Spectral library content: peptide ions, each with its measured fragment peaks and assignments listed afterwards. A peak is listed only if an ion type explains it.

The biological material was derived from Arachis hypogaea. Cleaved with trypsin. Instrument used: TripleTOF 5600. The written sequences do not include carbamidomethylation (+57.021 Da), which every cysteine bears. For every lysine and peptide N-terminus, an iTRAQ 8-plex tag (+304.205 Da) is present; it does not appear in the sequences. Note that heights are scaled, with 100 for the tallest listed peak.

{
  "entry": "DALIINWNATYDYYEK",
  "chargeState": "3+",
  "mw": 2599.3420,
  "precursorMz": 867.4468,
  "mz_values": [717.4427, 451.3162, 604.3513, 159.0912, 830.5168, 136.0756, 491.2717, 580.3503, 420.2420, 562.3564, 906.4802, 743.4323, 1021.5286],
  "intensity_values": [100, 80, 73, 57, 51, 50, 43, 40, 33, 22, 21, 21, 21],
  "ion": ["b4", "y1", "b3", "imm W", "b5", "imm Y", "b2", "y2", "b1", "y2-H2O", "y4", "y3", "y5"]
}
Confidence: very high, 99%

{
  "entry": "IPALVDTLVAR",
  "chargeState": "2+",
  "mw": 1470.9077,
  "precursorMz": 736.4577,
  "mz_values": [1054.6232, 1471.9049, 418.2930, 559.3534, 390.2986, 305.2100, 175.1182, 282.1803, 169.0958, 957.5656, 1036.6138, 773.4556, 674.3817, 886.5278, 229.1295, 246.1548],
  "intensity_values": [100, 49, 45, 15, 9, 8, 3, 3, 2, 2, 1, 1, 1, 1, 1, 1],
  "ion": ["y10", "prec", "b1", "y5", "a1", "intact tag", "y1", "int. PAL", "int. PA", "y9", "y10-H2O", "y7", "y6", "y8", "y2-NH3", "y2"]
}
Confidence: very high, 99%

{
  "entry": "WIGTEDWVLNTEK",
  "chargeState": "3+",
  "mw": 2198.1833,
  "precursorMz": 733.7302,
  "mz_values": [1006.5222, 451.3155, 159.0898, 580.3511, 908.5325, 491.2907, 1291.6519, 1192.5880, 891.4922, 777.4470, 604.3664, 463.2912, 681.4017, 403.1466, 744.4459, 661.3934, 890.5171, 663.3898],
  "intensity_values": [100, 83, 76, 69, 51, 48, 46, 46, 43, 37, 34, 32, 31, 20, 18, 17, 17, 16],
  "ion": ["b6", "y1", "imm W", "y2", "y5", "b1", "b8", "b7", "b5", "y4-H2O", "b2", "a1", "y3", "int. GTED", "b4-H2O", "b3", "y5-H2O", "y3-H2O"]
}
Confidence: very high, 99%

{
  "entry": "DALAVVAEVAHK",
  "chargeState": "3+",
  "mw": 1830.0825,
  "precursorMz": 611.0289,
  "mz_values": [675.3934, 774.4646, 604.3597, 451.3159, 491.2736, 420.2388, 110.0715, 873.5264, 659.4088, 305.2105, 1831.0796, 588.3764, 576.3636, 201.0860, 463.2776, 758.4781, 171.1131, 944.5756, 746.4631, 1073.6045, 570.3641, 887.5392, 143.1189],
  "intensity_values": [100, 70, 57, 42, 41, 38, 30, 23, 16, 12, 12, 11, 10, 7, 6, 5, 5, 5, 4, 4, 4, 3, 3],
  "ion": ["b4", "b5", "b3", "y1", "b2", "b1", "imm H", "b6", "y3", "intact tag", "prec", "y2", "a3", "int. AE", "a2", "y4", "int. AV", "b7", "a5", "b8", "y2-H2O", "y5", "int. AV-CO"]
}
Confidence: very high, 99%